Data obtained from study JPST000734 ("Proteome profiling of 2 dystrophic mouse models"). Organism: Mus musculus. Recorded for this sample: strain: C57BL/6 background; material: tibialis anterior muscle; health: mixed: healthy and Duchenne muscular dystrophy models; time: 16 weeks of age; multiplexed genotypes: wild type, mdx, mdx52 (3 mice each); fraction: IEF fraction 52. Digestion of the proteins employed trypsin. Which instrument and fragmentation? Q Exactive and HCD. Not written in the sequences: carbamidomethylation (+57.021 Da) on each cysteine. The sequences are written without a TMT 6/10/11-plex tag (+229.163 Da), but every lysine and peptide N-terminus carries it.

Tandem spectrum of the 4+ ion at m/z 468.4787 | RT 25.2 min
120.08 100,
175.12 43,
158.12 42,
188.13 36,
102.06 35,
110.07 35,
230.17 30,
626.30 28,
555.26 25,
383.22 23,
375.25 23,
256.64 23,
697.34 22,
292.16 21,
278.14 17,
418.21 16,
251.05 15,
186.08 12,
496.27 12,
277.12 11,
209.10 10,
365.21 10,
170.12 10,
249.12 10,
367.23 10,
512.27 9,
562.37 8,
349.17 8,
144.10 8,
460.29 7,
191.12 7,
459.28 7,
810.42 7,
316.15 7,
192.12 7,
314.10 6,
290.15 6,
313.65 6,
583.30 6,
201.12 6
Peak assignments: [(175.12, "y1"), (290.15, "y2"), (418.21, "y3"), (555.26, "y4"), (278.14, "y4++"), (626.30, "y5"), (313.65, "y5++"), (697.34, "y6"), (349.17, "y6++"), (810.42, "y7"), (383.22, "b1"), (192.12, "b1++"), (512.27, "b2"), (256.64, "b2++"), (583.30, "b3"), (292.16, "b3++"), (209.10, "int(AH)"), (249.12, "int(FE-CO)"), (277.12, "int(FE)"), (316.15, "int(SDL)"), (102.06, "immonium E"), (110.07, "immonium H"), (120.08, "immonium F"), (230.17, "whole tag")]
Possible sequences: {"H[Oxidation]EAFESDLAAHQDR": 0.90}
Modified residues: oxidation on H1; Formula: C76[13C]4H120N23[15N]O28; Calculated monoisotopic mass: 1869.8808 Da; Bonds covered: 10 of 13; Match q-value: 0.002